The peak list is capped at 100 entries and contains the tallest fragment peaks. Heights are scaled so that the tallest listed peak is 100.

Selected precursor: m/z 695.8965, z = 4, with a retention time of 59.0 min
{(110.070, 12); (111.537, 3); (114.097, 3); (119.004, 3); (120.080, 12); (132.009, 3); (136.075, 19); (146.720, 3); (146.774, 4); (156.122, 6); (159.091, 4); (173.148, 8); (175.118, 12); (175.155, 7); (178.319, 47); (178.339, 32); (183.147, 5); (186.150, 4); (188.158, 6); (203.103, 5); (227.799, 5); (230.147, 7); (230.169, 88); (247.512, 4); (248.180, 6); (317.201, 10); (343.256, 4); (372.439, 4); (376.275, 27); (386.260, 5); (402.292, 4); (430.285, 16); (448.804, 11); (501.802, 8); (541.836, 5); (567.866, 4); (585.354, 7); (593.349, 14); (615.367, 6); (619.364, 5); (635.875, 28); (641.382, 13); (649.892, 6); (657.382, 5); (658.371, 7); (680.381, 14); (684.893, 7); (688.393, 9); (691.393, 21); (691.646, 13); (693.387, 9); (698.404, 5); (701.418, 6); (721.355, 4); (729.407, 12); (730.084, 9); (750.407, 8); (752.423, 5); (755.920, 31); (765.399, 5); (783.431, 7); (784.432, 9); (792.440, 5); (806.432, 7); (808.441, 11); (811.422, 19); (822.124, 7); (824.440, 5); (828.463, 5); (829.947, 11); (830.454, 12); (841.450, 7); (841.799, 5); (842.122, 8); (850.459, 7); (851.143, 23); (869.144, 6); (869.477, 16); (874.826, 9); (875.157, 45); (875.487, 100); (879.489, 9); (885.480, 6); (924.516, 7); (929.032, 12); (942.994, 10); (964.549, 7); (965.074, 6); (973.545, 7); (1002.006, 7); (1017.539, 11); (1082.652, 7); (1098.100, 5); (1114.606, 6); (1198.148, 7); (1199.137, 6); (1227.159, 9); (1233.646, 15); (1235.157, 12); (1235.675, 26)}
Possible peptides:
1) (tmt)-SLYSMIK(tmt)NDTSGEYK(tmt)K(tmt), probability 99%
Monoisotopic mass: 2779.5601 Da; Error: -1.2 ppm; Backbone bonds with an ion: 13 of 15; Source protein: Annexin A6 (ANXA6, P08133); Protein positions: 300-315; Protein's organism: Homo sapiens; Measured neutral mass: 2779.557 Da
Marked peaks:
ion	m/z
imm Y	136.075
whole tag	230.169
b1	317.201
y1	376.275
a2	402.292
b2	430.285
y3++	448.804
y5++	541.836
y6++	585.354
b3	593.349
y7++	635.875
b7++	641.382
y11+++	657.382
b4	680.381
precursor-H2O++++	691.393
precursor-NH3++++	691.646
y8++	693.387
b8++	698.404
y13+++	730.084
y9++	750.407
b9++	755.920
y14+++	784.432
b10++	806.432
b5	811.422
y15+++	822.124
b11-NH3++	841.450
b12-H2O++	869.477
b6	924.516
y10++	929.032
b13++	942.994
y5	1082.652

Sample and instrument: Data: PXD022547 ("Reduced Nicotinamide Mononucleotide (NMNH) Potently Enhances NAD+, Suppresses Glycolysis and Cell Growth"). The analysed material came from Homo sapiens. Proteins were proteolysed with trypsin. Spectra were recorded on Orbitrap Fusion Lumos using HCD fragmentation.